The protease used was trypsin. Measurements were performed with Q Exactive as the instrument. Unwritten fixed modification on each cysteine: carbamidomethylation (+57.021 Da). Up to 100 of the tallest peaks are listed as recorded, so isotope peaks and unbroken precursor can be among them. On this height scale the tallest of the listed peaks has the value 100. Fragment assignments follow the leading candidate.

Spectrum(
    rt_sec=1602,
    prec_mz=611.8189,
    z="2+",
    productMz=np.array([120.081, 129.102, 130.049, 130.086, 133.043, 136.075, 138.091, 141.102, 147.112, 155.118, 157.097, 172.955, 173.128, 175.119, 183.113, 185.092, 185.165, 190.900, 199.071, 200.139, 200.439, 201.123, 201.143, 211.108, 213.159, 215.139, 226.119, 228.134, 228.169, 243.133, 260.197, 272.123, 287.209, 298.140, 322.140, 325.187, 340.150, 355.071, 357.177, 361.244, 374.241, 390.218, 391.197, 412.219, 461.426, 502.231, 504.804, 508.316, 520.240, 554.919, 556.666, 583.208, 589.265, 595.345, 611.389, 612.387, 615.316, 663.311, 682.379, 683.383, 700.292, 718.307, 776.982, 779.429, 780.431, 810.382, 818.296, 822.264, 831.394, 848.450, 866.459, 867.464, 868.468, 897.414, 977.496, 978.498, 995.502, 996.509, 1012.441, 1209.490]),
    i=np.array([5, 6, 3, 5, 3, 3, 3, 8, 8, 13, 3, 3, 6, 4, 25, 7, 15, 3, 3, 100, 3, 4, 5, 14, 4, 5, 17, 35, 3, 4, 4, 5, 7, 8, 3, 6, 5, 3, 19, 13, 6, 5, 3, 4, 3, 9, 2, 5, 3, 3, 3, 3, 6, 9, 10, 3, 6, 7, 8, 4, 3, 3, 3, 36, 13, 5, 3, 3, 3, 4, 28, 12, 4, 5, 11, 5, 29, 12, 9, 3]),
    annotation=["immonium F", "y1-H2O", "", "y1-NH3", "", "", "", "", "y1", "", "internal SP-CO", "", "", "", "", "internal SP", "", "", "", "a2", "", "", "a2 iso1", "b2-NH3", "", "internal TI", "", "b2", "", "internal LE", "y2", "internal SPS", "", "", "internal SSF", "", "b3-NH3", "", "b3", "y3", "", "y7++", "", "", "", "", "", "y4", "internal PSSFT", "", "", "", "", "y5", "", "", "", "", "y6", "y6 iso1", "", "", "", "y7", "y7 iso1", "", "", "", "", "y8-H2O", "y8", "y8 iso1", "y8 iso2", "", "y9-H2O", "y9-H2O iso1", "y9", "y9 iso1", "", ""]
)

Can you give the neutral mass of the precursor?
1221.623 Da, which is the difference m/z − 1.00728 multiplied by 2.

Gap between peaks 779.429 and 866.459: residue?
The match is serine (S): gap 87.030, residue mass 87.032.

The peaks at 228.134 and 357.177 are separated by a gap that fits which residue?
That is a gap of 129.043, so it matches glutamate (E) (residue mass 129.043).

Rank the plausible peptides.
NLESPSSFTIK
How sure: near certain, 99%

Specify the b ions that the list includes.
b2 and b3.

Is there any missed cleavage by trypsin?
The peptide contains none.